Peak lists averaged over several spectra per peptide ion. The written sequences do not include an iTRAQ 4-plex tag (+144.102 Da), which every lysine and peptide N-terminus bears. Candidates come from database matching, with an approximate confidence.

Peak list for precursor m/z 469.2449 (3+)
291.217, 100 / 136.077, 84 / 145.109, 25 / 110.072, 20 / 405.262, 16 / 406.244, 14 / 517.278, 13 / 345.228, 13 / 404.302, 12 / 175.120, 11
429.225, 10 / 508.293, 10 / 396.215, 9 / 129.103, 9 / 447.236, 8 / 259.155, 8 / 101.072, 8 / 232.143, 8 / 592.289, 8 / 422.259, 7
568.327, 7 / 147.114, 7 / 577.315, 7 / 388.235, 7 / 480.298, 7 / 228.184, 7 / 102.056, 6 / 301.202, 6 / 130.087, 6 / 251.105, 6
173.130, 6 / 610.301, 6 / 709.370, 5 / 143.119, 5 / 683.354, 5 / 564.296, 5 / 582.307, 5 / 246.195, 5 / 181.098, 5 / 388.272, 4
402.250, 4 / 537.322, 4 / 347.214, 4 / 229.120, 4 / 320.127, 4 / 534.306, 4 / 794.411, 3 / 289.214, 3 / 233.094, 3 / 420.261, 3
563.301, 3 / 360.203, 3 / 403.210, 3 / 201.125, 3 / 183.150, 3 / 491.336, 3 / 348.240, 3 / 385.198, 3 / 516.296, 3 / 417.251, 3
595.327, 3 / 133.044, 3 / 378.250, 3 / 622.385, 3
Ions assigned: 101.07 [Q immonium]; 136.08 [Y immonium]; 145.11 [intact tag]; 232.14 [b(1)]; 233.09 [internal YS-18]; 251.11 [internal YS]; 291.22 [y(1)]; 345.23 [b(2)]; 388.24 [y(2)-18]; 406.24 [y(2)]; 480.30 [a(3)]; 508.29 [b(3)]; 516.30 [y(3)-18]; 517.28 [y(3)-17]; 534.31 [y(3)]; 577.32 [b(4)-18]; 595.33 [b(4)]; 709.37 [b(5)]
Peptide candidates: {"SLYSNYQDK": 0.99}
PTMs: only the fixed ones
Calculated monoisotopic mass: 1404.7129 Da
Share of listed intensity explained: 55%
Cleavages seen: 8 of 8
Order not fixed by the main ion series: none

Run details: The specimen is from Plasmodium falciparum. Which fragmentation method? HCD.